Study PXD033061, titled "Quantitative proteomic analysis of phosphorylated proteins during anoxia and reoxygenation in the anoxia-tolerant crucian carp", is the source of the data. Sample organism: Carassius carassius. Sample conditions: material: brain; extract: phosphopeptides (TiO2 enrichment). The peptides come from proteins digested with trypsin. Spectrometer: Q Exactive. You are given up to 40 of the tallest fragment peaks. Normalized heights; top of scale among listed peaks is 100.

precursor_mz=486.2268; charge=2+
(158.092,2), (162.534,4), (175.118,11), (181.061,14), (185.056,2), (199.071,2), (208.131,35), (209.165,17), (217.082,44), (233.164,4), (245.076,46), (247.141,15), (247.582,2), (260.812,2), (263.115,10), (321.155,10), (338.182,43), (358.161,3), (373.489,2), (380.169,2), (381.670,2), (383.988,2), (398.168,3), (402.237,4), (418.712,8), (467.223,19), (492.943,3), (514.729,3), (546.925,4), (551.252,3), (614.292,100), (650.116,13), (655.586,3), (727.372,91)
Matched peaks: 614.29 = y4, 727.37 = y5, 245.08 = b2, 217.08 = a2, 338.18 = y2, 467.22 = y3, 175.12 = y1, 321.16 = y2-17, 358.16 = b3, 158.09 = y1-17
Proposed peptide: DELFEYR
Confidence: confident
Alternative assignments: none
Modified residues: none
Theoretical neutral mass: 970.4396 Da
Precursor mass error: -0.6 ppm
Intensity explained: 70%
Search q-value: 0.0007